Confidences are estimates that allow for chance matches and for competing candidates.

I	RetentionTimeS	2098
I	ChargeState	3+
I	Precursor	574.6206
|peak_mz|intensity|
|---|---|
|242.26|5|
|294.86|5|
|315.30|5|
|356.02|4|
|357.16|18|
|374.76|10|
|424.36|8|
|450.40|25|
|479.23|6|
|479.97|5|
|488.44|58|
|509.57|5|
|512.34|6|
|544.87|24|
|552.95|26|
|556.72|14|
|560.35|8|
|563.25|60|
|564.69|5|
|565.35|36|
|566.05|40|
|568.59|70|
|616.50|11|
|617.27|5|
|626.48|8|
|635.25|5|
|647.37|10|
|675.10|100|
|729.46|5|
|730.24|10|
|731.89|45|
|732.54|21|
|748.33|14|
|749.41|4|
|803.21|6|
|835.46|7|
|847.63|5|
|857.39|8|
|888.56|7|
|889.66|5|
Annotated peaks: 242.26 = b2-H2O+, 357.16 = b3-NH3+, 424.36 = y7++, 450.40 = y11+++, 488.44 = y8++ or y12+++, 544.87 = y9++, 560.35 = y4+, 568.59 = precursor-H2O+++, 626.48 = y10++, 647.37 = y5+, 675.10 = y11++, 729.46 = b6-H2O+, 730.24 = b6-NH3+ or y6-H2O+, 731.89 = y12++, 748.33 = y6+, 749.41 = y6+ isotope, 847.63 = y7+, 857.39 = b7-H2O+
Match: QMNPYIQVTSHQNR[Label:13C(6)] (confidence 99%)
Mods: a heavy SILAC label on R14; Calculated monoisotopic mass: 1720.8411 Da; Precursor error: -0.6 ppm; Matched intensity: 59%; Backbone bonds with an ion: 8 of 13; Protein: Ubiquitin-like modifier-activating enzyme 1 (Uba1, Q02053); Observed mass: 1720.840 Da; Order not shown by the fragments: Q1-M2, I6-Q7, H11-R14

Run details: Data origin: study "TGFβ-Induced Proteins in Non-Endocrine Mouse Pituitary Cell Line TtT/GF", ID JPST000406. Taxonomy: Mus musculus. Experimental condition: strain: TtT/GF; material: cultured cells; silac mix: vehicle (light) and SB431542 TGFβ receptor I inhibitor (heavy); fraction: fraction 18. The proteins underwent trypsin digestion. The instrument used was LTQ Orbitrap. MS2 resolution: low (0.5 m/z tolerance).